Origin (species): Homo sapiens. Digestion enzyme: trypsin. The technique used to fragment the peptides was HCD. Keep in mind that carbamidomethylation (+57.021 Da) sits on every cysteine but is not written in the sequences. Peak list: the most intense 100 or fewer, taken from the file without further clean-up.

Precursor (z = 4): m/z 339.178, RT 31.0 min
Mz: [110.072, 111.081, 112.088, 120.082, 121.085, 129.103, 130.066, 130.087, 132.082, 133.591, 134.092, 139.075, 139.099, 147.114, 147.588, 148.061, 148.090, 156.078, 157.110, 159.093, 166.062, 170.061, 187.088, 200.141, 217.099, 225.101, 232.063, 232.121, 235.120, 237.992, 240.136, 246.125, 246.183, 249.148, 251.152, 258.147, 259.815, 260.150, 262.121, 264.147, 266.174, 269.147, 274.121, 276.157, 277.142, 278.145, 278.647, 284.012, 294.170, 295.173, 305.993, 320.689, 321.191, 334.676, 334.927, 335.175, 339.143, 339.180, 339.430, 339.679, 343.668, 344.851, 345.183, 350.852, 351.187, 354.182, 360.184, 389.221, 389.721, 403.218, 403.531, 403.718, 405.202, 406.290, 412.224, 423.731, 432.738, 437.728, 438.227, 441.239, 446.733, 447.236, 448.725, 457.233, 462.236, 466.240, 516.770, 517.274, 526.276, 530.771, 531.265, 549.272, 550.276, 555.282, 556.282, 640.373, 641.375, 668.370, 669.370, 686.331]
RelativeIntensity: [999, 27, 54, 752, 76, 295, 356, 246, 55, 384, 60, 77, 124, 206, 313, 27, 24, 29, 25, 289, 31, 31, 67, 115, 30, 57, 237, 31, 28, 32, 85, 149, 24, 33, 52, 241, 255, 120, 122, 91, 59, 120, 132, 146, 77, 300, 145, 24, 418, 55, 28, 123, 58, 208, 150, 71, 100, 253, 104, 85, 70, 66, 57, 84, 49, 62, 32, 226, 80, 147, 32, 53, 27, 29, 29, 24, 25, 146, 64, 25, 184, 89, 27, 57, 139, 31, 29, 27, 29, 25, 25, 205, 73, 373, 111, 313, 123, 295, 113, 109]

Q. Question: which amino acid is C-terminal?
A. Lysine, symbol K.

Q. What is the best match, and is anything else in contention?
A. RHFNIHSWEK, probability 99%

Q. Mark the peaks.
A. 110.07 immonium H, 112.09 immonium R-NH3, 120.08 immonium F, 121.09 immonium F 13C, 129.10 y1-H2O, 130.09 y1-NH3, 139.08 b2-NH3^2+, 147.11 y1, 147.59 b2^2+, 148.09 b2^2+ 13C, 159.09 immonium W, 225.10 internal-HS, 246.13 internal-SW-CO, 251.15 internal-IH, 258.15 y2-H2O, 262.12 internal-FN, 266.17 a2, 269.15 b6^3+, 274.12 internal-SW, 276.16 y2, 277.14 b2-NH3, 278.15 b4^2+, 278.65 b4^2+ 13C, 294.17 b2, 295.17 b2 13C, 334.68 parent-H2O^4+, 334.93 parent-H2O^4+ 13C, 335.18 parent-H2O^4+ 13C2, 339.18 parent^4+, 339.43 parent^4+ 13C, 339.68 parent^4+ 13C2, 343.67 y5^2+, 354.18 y8^3+, 360.18 b8^3+, 403.22 b6^2+, 403.72 b6^2+ 13C, 437.73 b7-H2O^2+, 438.23 b7-H2O^2+ 13C, 441.24 b3, 446.73 b7^2+, 447.24 b7^2+ 13C, 448.73 y7-NH3^2+, 457.23 y7^2+, 462.24 y3, 530.77 y8^2+, 531.27 y4-H2O, 549.27 y4, 550.28 y4 13C, 555.28 b4, 556.28 b4 13C, 640.37 a5, 641.38 a5 13C, 668.37 b5, 669.37 b5 13C, 686.33 y5

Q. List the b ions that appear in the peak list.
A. b2, b3, b4, b5, b6, b7 and b8.